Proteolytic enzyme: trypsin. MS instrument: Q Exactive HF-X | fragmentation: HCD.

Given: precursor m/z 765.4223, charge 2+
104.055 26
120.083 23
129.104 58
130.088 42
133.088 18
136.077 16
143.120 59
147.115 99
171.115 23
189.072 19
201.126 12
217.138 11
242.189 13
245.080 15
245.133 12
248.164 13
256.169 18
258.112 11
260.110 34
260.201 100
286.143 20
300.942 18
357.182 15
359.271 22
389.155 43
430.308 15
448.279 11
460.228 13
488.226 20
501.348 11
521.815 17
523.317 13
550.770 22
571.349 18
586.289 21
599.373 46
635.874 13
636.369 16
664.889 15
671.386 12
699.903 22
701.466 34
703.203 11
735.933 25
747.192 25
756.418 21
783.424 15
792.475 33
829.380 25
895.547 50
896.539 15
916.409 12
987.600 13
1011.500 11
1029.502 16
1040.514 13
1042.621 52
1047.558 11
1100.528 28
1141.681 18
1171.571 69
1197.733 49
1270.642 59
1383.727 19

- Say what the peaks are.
  y1 = 147.12; y2 = 260.20; y3 = 359.27; y4 = 430.31; y5 = 501.35; y7 = 701.47; y8 = 895.55; y8^2 = 448.28; y9 = 1042.62; y9^2 = 521.82; y10 = 1141.68; y10^2 = 571.35; y11^2 = 635.87; y12^2 = 671.39; y13^2 = 699.90; b2 = 189.07; b3 = 260.11; b4 = 389.16; b5 = 488.23; b7 = 829.38; b8 = 916.41; b9 = 1029.50; b10 = 1100.53; b10^2 = 550.77; b11 = 1171.57; b11^2 = 586.29; b12 = 1270.64; b13 = 1383.73; y1-H2O = 129.10; y1-NH3 = 130.09; y2-H2O = 242.19; b9-H2O = 1011.50; a5 = 460.23; p-H2O^2 = 756.42; internal AV-CO = 143.12; internal AV = 171.12; internal SL = 201.13; internal LAA = 256.17; internal GAE = 258.11; internal GAEV = 357.18; imm M = 104.06; imm F = 120.08

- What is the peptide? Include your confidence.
  MGAEVFH(+57.02)SLAAVLK
Certainty: 90%